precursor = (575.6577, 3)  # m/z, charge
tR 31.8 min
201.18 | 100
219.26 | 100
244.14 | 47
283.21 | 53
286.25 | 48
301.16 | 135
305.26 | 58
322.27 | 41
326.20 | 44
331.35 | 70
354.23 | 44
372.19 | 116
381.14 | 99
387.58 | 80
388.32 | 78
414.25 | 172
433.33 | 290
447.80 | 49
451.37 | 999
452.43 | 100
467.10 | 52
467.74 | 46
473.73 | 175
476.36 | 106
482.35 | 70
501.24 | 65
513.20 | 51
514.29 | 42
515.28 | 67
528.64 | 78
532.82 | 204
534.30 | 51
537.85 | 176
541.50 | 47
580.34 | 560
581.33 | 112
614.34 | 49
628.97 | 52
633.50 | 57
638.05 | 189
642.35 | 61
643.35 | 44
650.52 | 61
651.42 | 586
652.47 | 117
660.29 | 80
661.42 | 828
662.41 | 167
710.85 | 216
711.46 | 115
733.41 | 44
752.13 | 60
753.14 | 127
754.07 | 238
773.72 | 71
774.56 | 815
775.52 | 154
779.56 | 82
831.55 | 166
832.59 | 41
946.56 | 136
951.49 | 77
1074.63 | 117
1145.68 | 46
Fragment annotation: {"451.37": "y1", "580.34": "y2", "651.42": "y3", "326.20": "y3++", "779.56": "y4", "447.80": "y5++", "951.49": "y6", "476.36": "y6++", "532.82": "y7++", "433.33": "b1", "661.42": "b3", "774.56": "b4", "831.55": "b5", "946.56": "b6", "473.73": "b6++", "1074.63": "b7", "537.85": "b7++", "1145.68": "b8", "628.97": "b9-H2O++", "534.30": "a2", "638.05": "b9++ or y9-H2O++", "452.43": "y1 isotope", "581.33": "y2 isotope", "652.47": "y3 isotope", "662.41": "b3 isotope", "775.52": "b4 isotope", "832.59": "b5 isotope"}
Possible peptides: {"(itraq8)-QEVIGDQAEK(itraq8)": "confident"}
PTMs: an iTRAQ 8-plex tag on the N-terminus and an iTRAQ 8-plex tag on K10 | Molecular formula: C60[13C]14H125N19[15N]2O25 | Mass error: -3.1 ppm | Intensity explained: 68% | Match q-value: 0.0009

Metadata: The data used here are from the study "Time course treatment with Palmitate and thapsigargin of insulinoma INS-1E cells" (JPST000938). This sample is of Rattus rattus origin. Conditions of this sample: material: INS-1E insulinoma cells; strain: INS-1E. The proteins had been digested by trypsin. Fragmentation by CID; spectra measured on LTQ Orbitrap Velos. Fragment masses are of low resolution, good to about 0.5 m/z.